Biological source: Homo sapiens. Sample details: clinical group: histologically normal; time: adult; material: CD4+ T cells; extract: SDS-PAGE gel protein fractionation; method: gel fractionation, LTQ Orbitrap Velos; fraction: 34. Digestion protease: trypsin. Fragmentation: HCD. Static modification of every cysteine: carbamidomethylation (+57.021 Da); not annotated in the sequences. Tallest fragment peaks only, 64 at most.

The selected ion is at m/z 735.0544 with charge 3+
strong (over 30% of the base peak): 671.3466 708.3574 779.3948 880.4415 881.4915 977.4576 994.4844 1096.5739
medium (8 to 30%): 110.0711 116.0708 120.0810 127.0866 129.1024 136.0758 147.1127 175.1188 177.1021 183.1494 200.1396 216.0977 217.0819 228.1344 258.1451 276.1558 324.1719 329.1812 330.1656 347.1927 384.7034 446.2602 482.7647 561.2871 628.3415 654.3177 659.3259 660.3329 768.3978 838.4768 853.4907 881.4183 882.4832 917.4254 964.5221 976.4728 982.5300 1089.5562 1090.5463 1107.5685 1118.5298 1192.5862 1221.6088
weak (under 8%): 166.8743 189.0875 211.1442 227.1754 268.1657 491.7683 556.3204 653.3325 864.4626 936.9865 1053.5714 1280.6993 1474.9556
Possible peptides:
  [+43.0058]-LRKDDPLTNLNTAFDVAEK	0.95
Chemical formula: C95H155N27O33; Explained intensity: 78%; Taxon: Homo sapiens; Precursor neutral mass: 2202.141 Da; Residues whose order the peaks leave open: L1-D4
Marked peaks: {"147.11": "y1", "276.16": "y2", "347.19": "y3", "446.26": "y4", "561.29": "y5", "708.36": "y6", "779.39": "y7", "880.44": "y8", "994.48": "y9", "1107.57": "y10", "1221.61": "y11", "556.32": "b4", "671.35": "b5", "768.40": "b6", "384.70": "b6++", "881.49": "b7", "982.53": "b8", "491.77": "b8++", "1096.57": "b9", "258.15": "y2-H2O", "329.18": "y3-H2O", "330.17": "y3-NH3", "976.47": "y9-H2O", "977.46": "y9-NH3", "1089.56": "y10-H2O", "1090.55": "y10-NH3", "653.33": "b5-H2O", "654.32": "b5-NH3", "864.46": "b7-NH3", "964.52": "b8-H2O", "482.76": "b8-H2O++", "129.10": "a1", "853.49": "a7", "183.15": "internal-PL-CO", "200.14": "internal-NL-CO", "211.14": "internal-PL", "216.10": "internal-TN", "228.13": "internal-NL", "120.08": "Imm-F"}